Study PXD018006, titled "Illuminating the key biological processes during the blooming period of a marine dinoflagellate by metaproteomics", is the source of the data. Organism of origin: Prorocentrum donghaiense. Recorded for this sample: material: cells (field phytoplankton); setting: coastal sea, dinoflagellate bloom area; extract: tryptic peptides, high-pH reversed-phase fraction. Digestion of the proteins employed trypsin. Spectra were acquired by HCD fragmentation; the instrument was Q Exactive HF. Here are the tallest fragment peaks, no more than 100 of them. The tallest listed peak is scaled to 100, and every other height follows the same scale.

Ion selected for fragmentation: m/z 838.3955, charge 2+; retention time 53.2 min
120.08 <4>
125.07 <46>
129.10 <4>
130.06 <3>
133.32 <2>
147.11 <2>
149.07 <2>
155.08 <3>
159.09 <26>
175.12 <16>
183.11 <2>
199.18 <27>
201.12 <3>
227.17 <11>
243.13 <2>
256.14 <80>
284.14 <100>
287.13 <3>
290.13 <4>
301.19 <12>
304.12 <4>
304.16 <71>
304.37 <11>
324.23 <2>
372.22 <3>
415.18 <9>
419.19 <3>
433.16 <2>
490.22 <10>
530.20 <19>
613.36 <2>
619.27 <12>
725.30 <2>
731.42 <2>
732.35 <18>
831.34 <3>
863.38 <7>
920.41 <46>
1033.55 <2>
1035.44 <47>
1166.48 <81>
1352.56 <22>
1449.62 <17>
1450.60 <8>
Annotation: 175.12 (y1 +R), 304.16 (y2 +E), 419.19 (y3 +D), 490.22 (y4 +A), 619.27 (y5 +E), 732.35 (y6 +L), 920.41 (y8 +GM), 1035.44 (y9 +D), 1166.48 (y10 +M), 1352.56 (y11 +W), 1449.62 (y12 +P), 227.17 (b2 +LL), 324.23 (b3 +P), 287.13 (y2-NH3), 199.18 (a2), 243.13 (int. LE), 256.14 (int. PW-CO), 284.14 (int. PW), 415.18 (int. PWM), 433.16 (int. WMD), 530.20 (int. PWMD), 159.09 (imm(W))
Best match: LLPWMDGMLEADER (99%)
Modified residues: none | Chemical formula: C73H114N18O23S2 | Precursor error: +1.1 ppm | Explained intensity: 83% | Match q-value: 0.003 | Protein: fructose-bisphosphate aldolase (PCOR1329_LOCUS15955, A0ABN9QY44) | Neutral mass: 1674.776 Da | Peptide ends: one end was not made by the enzyme | Residues whose order the peaks leave open: G7-M8